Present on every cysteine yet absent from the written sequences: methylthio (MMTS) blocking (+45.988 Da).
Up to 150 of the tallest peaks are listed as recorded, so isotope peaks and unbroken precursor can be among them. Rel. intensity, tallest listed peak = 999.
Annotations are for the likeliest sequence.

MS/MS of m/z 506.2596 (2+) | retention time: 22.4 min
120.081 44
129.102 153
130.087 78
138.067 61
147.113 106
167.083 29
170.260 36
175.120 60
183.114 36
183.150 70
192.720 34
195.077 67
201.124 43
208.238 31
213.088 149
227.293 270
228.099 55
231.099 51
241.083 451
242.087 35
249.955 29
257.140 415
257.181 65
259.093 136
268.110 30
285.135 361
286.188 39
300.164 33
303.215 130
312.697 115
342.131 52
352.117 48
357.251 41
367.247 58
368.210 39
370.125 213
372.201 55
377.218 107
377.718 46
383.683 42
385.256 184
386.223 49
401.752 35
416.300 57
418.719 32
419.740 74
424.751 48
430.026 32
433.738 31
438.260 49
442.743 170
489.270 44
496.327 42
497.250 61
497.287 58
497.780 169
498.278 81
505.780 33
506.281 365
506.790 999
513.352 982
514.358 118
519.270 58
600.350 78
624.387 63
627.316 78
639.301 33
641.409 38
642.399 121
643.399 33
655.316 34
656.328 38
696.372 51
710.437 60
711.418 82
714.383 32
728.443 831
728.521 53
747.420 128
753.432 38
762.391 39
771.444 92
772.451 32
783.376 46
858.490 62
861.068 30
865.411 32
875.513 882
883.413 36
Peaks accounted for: 129.102 is y1-H2O | 130.087 is y1-NH3 | 147.113 is y1 | 213.088 is a2 | 241.083 is b2 | 242.087 is b2 iso1 | 257.181 is y4²⁺ | 286.188 is y2-NH3 | 303.215 is y2 | 312.697 is y5-H2O²⁺ | 342.131 is a3 | 352.117 is b3-H2O | 367.247 is int PIR | 370.125 is b3 | 377.218 is y6-H2O²⁺ | 377.718 is y6-H2O²⁺ iso1 | 386.223 is y6²⁺ | 416.300 is y3 | 496.327 is y4-NH3 | 497.250 is p-H2O²⁺ | 513.352 is y4 | 514.358 is y4 iso1 | 624.387 is y5-H2O | 642.399 is y5 | 643.399 is y5 iso1 | 753.432 is y6-H2O | 771.444 is y6 | 772.451 is y6 iso1 | 865.411 is b7
Sequence: [Glu->pyro-Glu]-EEEEPIRK 0.70
Observed mass: 1010.505 Da

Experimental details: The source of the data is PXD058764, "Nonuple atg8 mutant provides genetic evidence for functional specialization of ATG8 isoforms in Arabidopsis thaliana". In terms of species, the sample is from Arabidopsis thaliana. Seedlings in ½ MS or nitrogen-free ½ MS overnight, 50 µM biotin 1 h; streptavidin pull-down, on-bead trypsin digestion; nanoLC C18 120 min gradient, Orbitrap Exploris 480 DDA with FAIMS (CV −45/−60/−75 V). Conditions of this sample: strain: Col-0; material: seedlings, 7-day-old; extract: streptavidin pull-down of biotinylated proteins, on-bead trypsin digest. The digesting enzyme was trypsin. The instrument in this experiment was Orbitrap Exploris 480; ions were fragmented by HCD.